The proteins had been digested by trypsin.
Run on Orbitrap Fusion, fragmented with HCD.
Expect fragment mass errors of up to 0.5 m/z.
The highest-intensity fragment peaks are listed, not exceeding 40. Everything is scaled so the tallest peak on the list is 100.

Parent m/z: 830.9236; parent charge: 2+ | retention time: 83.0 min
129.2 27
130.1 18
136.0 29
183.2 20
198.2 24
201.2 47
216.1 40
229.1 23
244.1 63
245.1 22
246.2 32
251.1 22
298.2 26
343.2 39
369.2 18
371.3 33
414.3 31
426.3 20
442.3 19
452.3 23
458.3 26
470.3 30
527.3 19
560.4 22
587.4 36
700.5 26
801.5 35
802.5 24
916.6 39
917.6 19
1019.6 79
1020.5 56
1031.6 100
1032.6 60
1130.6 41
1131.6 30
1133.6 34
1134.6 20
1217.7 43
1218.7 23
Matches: {"EVSQSVDDTIELVRA": "very strong, 99%"}
PTMs: none | Elemental formula: C69H117N19O28 | Monoisotopic mass: 1659.8315 Da | Precursor error: +0.7 ppm | Intensity explained: 47% | Backbone bonds with an ion: 10 of 14 | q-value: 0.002
Assignments: 246.2 y2, 458.3 y4, 587.4 y5, 700.5 y6, 801.5 y7, 916.6 y8, 1031.6 y9, 1130.6 y10, 1217.7 y11, 229.1 b2, 298.2 b3-H2O, 426.3 b4-H2O, 201.2 a2, 917.6 y8 iso1, 1032.6 y9 iso1, 1131.6 y10 iso1, 1218.7 y11 iso1